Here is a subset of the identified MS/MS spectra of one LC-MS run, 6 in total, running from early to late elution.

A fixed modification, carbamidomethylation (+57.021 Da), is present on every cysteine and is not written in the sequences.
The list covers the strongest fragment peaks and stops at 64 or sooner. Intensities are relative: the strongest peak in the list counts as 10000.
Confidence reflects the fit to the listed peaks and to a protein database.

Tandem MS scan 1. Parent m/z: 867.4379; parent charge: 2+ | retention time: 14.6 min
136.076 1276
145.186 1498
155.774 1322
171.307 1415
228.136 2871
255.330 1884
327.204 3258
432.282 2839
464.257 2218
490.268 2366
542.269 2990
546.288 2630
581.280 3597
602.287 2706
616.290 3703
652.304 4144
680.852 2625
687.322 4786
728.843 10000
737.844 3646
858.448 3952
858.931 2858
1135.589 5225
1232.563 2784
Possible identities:
- LNFSHGTHEAHAATIK (fairly high, 90%)
Identified fragments:
136.076 1276 n/a
145.186 1498 n/a
155.774 1322 n/a
171.307 1415 n/a
228.136 2871 b2
255.330 1884 n/a
327.204 3258 n/a
432.282 2839 y4
464.257 2218 n/a
490.268 2366 n/a
542.269 2990 n/a
546.288 2630 n/a
581.280 3597 b5-H2O
602.287 2706 n/a
616.290 3703 b11++
652.304 4144 n/a
680.852 2625 n/a
687.322 4786 b13++
728.843 10000 b14-H2O++
737.844 3646 b14++
858.448 3952 n/a
858.931 2858 precursor-NH3++
1135.589 5225 y11
1232.563 2784 n/a

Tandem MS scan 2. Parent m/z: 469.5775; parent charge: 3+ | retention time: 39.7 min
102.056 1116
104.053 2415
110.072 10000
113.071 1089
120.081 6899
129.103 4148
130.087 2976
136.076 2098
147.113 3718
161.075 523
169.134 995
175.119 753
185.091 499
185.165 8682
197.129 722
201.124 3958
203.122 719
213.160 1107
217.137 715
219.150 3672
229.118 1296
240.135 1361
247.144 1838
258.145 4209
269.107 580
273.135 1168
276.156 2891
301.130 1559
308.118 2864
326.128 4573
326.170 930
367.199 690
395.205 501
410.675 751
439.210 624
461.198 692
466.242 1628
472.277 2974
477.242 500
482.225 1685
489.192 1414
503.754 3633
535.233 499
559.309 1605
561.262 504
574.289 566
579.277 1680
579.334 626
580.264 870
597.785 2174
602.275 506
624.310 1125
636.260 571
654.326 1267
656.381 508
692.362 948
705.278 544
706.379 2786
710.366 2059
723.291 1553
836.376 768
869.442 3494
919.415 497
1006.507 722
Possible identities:
- VIGMHYFSPVEK (high, 99%)
Identified fragments:
102.056 1116 Imm-E
104.053 2415 Imm-M
110.072 10000 Imm-H
113.071 1089 n/a
120.081 6899 Imm-F
129.103 4148 y1-H2O
130.087 2976 y1-NH3
136.076 2098 Imm-Y
147.113 3718 y1
161.075 523 n/a
169.134 995 internal-PV-CO
175.119 753 n/a
185.091 499 internal-SP
185.165 8682 a2
197.129 722 internal-PV
201.124 3958 internal-VE-CO
203.122 719 n/a
213.160 1107 b2
217.137 715 n/a
219.150 3672 n/a
229.118 1296 internal-VE
240.135 1361 n/a
247.144 1838 n/a
258.145 4209 y2-H2O
269.107 580 internal-MH
273.135 1168 internal-HY-CO
276.156 2891 y2
301.130 1559 internal-HY
308.118 2864 n/a
326.128 4573 internal-GMH
326.170 930 internal-PVE
367.199 690 n/a
395.205 501 n/a
410.675 751 n/a
439.210 624 internal-IGMH
461.198 692 n/a
466.242 1628 n/a
472.277 2974 y4
477.242 500 n/a
482.225 1685 n/a
489.192 1414 internal-GMHY
503.754 3633 y8++
535.233 499 internal-HYFS
559.309 1605 y5
561.262 504 n/a
574.289 566 n/a
579.277 1680 n/a
579.334 626 n/a
580.264 870 n/a
597.785 2174 y10++
602.275 506 n/a
624.310 1125 n/a
636.260 571 n/a
654.326 1267 y11++
656.381 508 n/a
692.362 948 n/a
705.278 544 n/a
706.379 2786 y6
710.366 2059 n/a
723.291 1553 n/a
836.376 768 n/a
869.442 3494 y7
919.415 497 n/a
1006.507 722 y8

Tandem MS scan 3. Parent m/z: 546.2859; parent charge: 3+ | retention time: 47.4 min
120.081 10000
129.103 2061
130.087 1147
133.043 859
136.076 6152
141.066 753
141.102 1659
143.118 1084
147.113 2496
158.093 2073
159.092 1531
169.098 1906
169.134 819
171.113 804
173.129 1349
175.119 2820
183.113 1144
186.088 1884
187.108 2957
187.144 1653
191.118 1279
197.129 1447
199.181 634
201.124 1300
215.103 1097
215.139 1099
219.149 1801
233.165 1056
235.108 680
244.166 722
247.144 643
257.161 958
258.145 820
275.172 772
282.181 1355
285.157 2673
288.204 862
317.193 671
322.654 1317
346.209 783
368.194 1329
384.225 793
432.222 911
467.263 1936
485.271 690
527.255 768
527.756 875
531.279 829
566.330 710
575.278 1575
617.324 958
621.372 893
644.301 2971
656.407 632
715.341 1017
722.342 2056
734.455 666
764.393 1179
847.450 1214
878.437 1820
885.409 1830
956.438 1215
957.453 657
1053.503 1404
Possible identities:
- NAVVTVPAYFNDAQK (high, 99%)
Identified fragments:
120.081 10000 Imm-F
129.103 2061 y1-H2O
130.087 1147 y1-NH3
133.043 859 n/a
136.076 6152 Imm-Y
141.066 753 n/a
141.102 1659 internal-PA-CO
143.118 1084 internal-AV-CO
147.113 2496 y1
158.093 2073 a2
159.092 1531 n/a
169.098 1906 internal-PA
169.134 819 internal-VP-CO
171.113 804 internal-AV
173.129 1349 internal-VT-CO
175.119 2820 n/a
183.113 1144 internal-VT-H2O
186.088 1884 b2
187.108 2957 n/a
187.144 1653 n/a
191.118 1279 n/a
197.129 1447 internal-VP
199.181 634 n/a
201.124 1300 internal-VT
215.103 1097 n/a
215.139 1099 n/a
219.149 1801 n/a
233.165 1056 n/a
235.108 680 internal-AY
244.166 722 n/a
247.144 643 n/a
257.161 958 a3
258.145 820 y2-NH3
275.172 772 y2
282.181 1355 n/a
285.157 2673 b3
288.204 862 n/a
317.193 671 n/a
322.654 1317 n/a
346.209 783 y3
368.194 1329 n/a
384.225 793 b4
432.222 911 n/a
467.263 1936 b5-H2O
485.271 690 b5
527.255 768 y9++
527.756 875 y9++ 13C
531.279 829 n/a
566.330 710 b6-H2O
575.278 1575 y5
617.324 958 n/a
621.372 893 n/a
644.301 2971 n/a
656.407 632 n/a
715.341 1017 n/a
722.342 2056 y6
734.455 666 n/a
764.393 1179 n/a
847.450 1214 n/a
878.437 1820 n/a
885.409 1830 y7
956.438 1215 n/a
957.453 657 n/a
1053.503 1404 y9

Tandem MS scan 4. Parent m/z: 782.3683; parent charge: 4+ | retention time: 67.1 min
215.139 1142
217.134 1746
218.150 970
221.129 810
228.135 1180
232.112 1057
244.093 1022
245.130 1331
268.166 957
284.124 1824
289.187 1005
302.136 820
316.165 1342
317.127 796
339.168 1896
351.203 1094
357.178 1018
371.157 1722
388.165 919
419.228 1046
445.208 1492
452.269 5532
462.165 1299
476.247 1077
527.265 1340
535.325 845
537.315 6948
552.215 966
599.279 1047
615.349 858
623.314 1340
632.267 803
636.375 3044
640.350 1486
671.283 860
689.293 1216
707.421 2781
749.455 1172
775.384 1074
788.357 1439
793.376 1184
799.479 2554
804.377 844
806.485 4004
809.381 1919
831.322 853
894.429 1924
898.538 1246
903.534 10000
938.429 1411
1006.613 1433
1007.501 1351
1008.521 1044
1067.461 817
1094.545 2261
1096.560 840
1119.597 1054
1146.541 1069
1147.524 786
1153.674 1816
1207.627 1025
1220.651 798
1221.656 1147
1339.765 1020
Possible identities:
- DSVCVAGVCAEDQPFAEATSEPGITFVAAK (fairly high, 90%)
Identified fragments:
215.139 1142 n/a
217.134 1746 n/a
218.150 970 y2
221.129 810 n/a
228.135 1180 internal-VAG
232.112 1057 n/a
244.093 1022 n/a
245.130 1331 n/a
268.166 957 y5++
284.124 1824 b3-H2O
289.187 1005 y3
302.136 820 b3
316.165 1342 internal-PFA
317.127 796 internal-GVC
339.168 1896 n/a
351.203 1094 n/a
357.178 1018 n/a
371.157 1722 internal-SEPG
388.165 919 internal-CVAG
419.228 1046 internal-GITF
445.208 1492 internal-PFAE
452.269 5532 y9++
462.165 1299 b4
476.247 1077 n/a
527.265 1340 n/a
535.325 845 y5
537.315 6948 n/a
552.215 966 n/a
599.279 1047 n/a
615.349 858 internal-PGITFV
623.314 1340 n/a
632.267 803 b6
636.375 3044 y6
640.350 1486 n/a
671.283 860 b7-H2O
689.293 1216 b7
707.421 2781 n/a
749.455 1172 y7
775.384 1074 n/a
788.357 1439 b8
793.376 1184 n/a
799.479 2554 n/a
804.377 844 n/a
806.485 4004 y8
809.381 1919 n/a
831.322 853 n/a
894.429 1924 n/a
898.538 1246 n/a
903.534 10000 y9
938.429 1411 n/a
1006.613 1433 n/a
1007.501 1351 n/a
1008.521 1044 n/a
1067.461 817 n/a
1094.545 2261 n/a
1096.560 840 n/a
1119.597 1054 y11
1146.541 1069 n/a
1147.524 786 n/a
1153.674 1816 n/a
1207.627 1025 n/a
1220.651 798 y12
1221.656 1147 y12 13C
1339.765 1020 n/a

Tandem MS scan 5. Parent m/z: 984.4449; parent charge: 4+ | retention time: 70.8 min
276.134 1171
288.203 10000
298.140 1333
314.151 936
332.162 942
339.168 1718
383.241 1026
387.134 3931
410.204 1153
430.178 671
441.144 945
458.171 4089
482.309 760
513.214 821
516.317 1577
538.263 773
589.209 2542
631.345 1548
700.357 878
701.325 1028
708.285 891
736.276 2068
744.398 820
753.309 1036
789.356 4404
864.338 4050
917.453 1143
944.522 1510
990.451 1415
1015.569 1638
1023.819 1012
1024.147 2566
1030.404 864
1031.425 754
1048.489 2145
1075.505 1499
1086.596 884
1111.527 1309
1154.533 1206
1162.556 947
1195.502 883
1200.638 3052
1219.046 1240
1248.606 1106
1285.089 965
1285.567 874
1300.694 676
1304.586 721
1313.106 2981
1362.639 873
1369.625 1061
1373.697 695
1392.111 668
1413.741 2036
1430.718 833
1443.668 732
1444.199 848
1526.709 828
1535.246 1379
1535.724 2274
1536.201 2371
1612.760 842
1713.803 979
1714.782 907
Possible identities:
- CPEAMFQPSFLGMESAGIHETSYNSIMKCDIDIR (fairly high, 90%)
Identified fragments:
276.134 1171 n/a
288.203 10000 y2
298.140 1333 internal-PEA
314.151 936 internal-PSF-H2O
332.162 942 internal-PSF
339.168 1718 n/a
383.241 1026 n/a
387.134 3931 b3
410.204 1153 n/a
430.178 671 a4
441.144 945 n/a
458.171 4089 b4
482.309 760 n/a
513.214 821 n/a
516.317 1577 y4
538.263 773 n/a
589.209 2542 b5
631.345 1548 y5
700.357 878 n/a
701.325 1028 n/a
708.285 891 a6
736.276 2068 b6
744.398 820 n/a
753.309 1036 n/a
789.356 4404 n/a
864.338 4050 b7
917.453 1143 n/a
944.522 1510 n/a
990.451 1415 n/a
1015.569 1638 n/a
1023.819 1012 n/a
1024.147 2566 n/a
1030.404 864 b9-H2O
1031.425 754 n/a
1048.489 2145 n/a
1075.505 1499 n/a
1086.596 884 n/a
1111.527 1309 n/a
1154.533 1206 n/a
1162.556 947 n/a
1195.502 883 b10
1200.638 3052 n/a
1219.046 1240 n/a
1248.606 1106 n/a
1285.089 965 n/a
1285.567 874 y22++
1300.694 676 n/a
1304.586 721 n/a
1313.106 2981 n/a
1362.639 873 n/a
1369.625 1061 n/a
1373.697 695 n/a
1392.111 668 n/a
1413.741 2036 n/a
1430.718 833 n/a
1443.668 732 n/a
1444.199 848 y25++
1526.709 828 n/a
1535.246 1379 n/a
1535.724 2274 n/a
1536.201 2371 y27++
1612.760 842 n/a
1713.803 979 n/a
1714.782 907 n/a
Probable second peptide in the scan: QQVAQYLSDEYNVNVNAASLFDVHVK [z=3] - y3 383.241, y4 482.309, y8 944.522, y10 1086.596, y11 1200.638

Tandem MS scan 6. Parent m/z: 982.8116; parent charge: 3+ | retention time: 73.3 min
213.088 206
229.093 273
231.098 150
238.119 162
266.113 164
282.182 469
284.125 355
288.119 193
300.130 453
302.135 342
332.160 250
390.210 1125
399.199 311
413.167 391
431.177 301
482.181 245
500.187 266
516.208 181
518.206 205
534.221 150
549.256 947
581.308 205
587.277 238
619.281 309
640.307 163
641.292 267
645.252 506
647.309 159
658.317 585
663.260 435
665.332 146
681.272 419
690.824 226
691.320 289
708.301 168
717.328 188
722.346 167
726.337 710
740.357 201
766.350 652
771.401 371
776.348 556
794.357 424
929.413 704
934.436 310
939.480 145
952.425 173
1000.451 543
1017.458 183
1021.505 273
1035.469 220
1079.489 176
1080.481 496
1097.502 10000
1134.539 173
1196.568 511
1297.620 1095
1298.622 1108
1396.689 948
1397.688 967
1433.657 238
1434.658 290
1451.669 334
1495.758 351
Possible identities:
- ETAESYLGTTVNNAVVTVPAYFNDSQR (high, 99%)
Identified fragments:
213.088 206 b2-H2O
229.093 273 internal-NN
231.098 150 b2
238.119 162 n/a
266.113 164 n/a
282.182 469 n/a
284.125 355 b3-H2O
288.119 193 internal-AES
300.130 453 internal-NNA
302.135 342 b3
332.160 250 internal-PAY
390.210 1125 y3
399.199 311 internal-VNNA
413.167 391 b4-H2O
431.177 301 b4
482.181 245 n/a
500.187 266 n/a
516.208 181 n/a
518.206 205 b5
534.221 150 n/a
549.256 947 y9++
581.308 205 n/a
587.277 238 n/a
619.281 309 y5
640.307 163 y11-H2O++
641.292 267 n/a
645.252 506 n/a
647.309 159 n/a
658.317 585 n/a
663.260 435 b6-H2O
665.332 146 n/a
681.272 419 b6
690.824 226 n/a
691.320 289 n/a
708.301 168 internal-PAYFND
717.328 188 n/a
722.346 167 n/a
726.337 710 n/a
740.357 201 n/a
766.350 652 y6
771.401 371 n/a
776.348 556 b7-H2O
794.357 424 b7
929.413 704 y7
934.436 310 n/a
939.480 145 n/a
952.425 173 b9
1000.451 543 y8
1017.458 183 n/a
1021.505 273 n/a
1035.469 220 b10-H2O
1079.489 176 y9-H2O
1080.481 496 y9-NH3
1097.502 10000 y9
1134.539 173 b11-H2O
1196.568 511 y10
1297.620 1095 y11
1298.622 1108 y11 13C
1396.689 948 y12
1397.688 967 y12 13C
1433.657 238 b14-H2O
1434.658 290 b14-H2O 13C
1451.669 334 b14
1495.758 351 y13

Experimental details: The sample was digested using trypsin. Fragmentation mode: HCD.